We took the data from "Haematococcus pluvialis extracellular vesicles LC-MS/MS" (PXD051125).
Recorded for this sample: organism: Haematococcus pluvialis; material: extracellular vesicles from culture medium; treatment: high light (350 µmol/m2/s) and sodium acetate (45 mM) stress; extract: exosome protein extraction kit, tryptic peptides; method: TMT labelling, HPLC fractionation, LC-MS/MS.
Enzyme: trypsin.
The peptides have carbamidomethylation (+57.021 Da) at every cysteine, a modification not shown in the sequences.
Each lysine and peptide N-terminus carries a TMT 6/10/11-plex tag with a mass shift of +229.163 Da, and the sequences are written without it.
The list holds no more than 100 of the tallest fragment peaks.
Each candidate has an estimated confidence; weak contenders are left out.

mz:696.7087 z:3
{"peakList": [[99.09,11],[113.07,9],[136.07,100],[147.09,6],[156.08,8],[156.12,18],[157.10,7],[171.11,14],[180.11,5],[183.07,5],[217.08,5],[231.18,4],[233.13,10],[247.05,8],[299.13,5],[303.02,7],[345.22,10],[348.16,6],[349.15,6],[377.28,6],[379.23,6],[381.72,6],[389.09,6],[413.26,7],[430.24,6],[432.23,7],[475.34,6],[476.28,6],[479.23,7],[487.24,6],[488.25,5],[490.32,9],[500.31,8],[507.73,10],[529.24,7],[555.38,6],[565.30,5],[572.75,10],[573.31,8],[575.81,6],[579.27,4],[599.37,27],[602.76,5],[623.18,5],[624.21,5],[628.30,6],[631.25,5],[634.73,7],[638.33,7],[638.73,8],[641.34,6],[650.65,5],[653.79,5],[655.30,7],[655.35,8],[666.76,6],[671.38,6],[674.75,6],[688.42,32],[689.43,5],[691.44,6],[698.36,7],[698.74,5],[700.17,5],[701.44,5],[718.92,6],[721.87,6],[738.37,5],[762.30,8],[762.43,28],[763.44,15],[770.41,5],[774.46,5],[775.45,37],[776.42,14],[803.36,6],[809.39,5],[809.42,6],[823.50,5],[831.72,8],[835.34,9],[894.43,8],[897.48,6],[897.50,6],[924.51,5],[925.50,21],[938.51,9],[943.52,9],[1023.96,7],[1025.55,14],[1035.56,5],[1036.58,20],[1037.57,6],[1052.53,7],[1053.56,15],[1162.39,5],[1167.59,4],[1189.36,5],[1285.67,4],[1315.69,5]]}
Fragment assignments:
490.32: y2
688.42: y4
775.45: y5
938.51: y6
1035.56: y7
500.31: b3
599.37: b4
762.43: b5
925.50: b6
1053.56: b7
671.38: y4-NH3
379.23: y5-H2O^2
573.31: y8-H2O^2
655.35: y9-NH3^2
897.50: a6
348.16: int PYS
136.07: imm Y
Candidate: VGNVYYQPYSPTNK
Match probability: 99%
Alternative assignments: -
PTMs: only the fixed ones | Molecular formula: C91[13C]8H148N20[15N]2O27 | Calculated monoisotopic mass: 2087.1093 Da | Precursor error: -2.4 ppm | Cleavages seen: 9 of 13 | Neutral mass: 2087.104 Da | Order taken from the database: V1-N3, P11-T12, N13-K14